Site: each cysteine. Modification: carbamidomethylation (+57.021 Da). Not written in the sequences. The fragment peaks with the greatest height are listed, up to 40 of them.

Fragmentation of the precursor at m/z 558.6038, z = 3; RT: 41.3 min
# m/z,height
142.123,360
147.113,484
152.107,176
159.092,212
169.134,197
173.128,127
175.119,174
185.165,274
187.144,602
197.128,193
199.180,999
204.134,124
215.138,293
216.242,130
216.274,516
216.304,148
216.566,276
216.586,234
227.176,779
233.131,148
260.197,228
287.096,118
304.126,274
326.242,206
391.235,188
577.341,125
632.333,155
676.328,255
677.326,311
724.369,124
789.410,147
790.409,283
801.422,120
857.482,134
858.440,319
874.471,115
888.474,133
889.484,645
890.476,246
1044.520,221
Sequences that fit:
#1 LTDNGEWGSHSVMLK (confident)
PTMs: none
Calculated monoisotopic mass: 1672.7879 Da
Share of listed intensity explained: 29%
Cleavages seen: 8 of 14
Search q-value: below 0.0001
Taxon: Bos taurus
Precursor neutral mass: 1672.790 Da
Ions assigned: 147.113 -> y1; 260.197 -> y2; 391.235 -> y3; 577.341 -> y5; 801.422 -> y7; 858.440 -> y8; 1044.520 -> y9; 215.138 -> b2; 197.128 -> b2-H2O; 187.144 -> a2; 287.096 -> internal DNG; 159.092 -> imm. W

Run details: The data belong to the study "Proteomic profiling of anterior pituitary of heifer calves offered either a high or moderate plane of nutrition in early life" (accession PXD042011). The sample was sourced from Bos taurus. Conditions of this sample: material: anterior pituitary; time: 21 weeks of age. For digestion, trypsin was used. MS/MS on Q Exactive HF, fragmentation by HCD.